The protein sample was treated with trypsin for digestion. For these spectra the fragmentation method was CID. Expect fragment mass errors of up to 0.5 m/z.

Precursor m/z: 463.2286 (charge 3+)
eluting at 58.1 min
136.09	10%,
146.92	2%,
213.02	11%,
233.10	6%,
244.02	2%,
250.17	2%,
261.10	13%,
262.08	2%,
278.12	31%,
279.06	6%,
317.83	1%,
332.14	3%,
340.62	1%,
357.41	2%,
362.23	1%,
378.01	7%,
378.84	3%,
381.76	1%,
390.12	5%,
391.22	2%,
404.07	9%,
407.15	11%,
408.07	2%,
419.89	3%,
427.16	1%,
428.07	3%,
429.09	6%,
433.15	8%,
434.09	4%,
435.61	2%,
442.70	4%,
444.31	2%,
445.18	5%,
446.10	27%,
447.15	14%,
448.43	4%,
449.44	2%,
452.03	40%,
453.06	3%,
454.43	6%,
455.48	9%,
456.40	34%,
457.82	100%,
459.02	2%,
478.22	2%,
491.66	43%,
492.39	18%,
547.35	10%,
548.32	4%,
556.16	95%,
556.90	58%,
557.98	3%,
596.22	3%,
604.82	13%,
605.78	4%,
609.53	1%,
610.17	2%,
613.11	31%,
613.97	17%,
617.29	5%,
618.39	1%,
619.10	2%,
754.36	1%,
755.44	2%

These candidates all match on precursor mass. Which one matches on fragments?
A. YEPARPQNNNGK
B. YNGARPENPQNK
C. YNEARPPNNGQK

Option C, YNEARPPNNGQK.

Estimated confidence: 99%
Annotation: 556.16 -> y10 2+; 491.66 -> y9 2+; 613.11 -> y11 2+; 278.12 -> b2; 446.10 -> y4; 261.10 -> b2-NH3; 407.15 -> b3; 136.09 -> imm. Y; 390.12 -> b3-NH3; 617.29 -> b5-NH3; 332.14 -> y3; 408.07 -> b3 isotope; 250.17 -> a2; 618.39 -> b5-NH3 isotope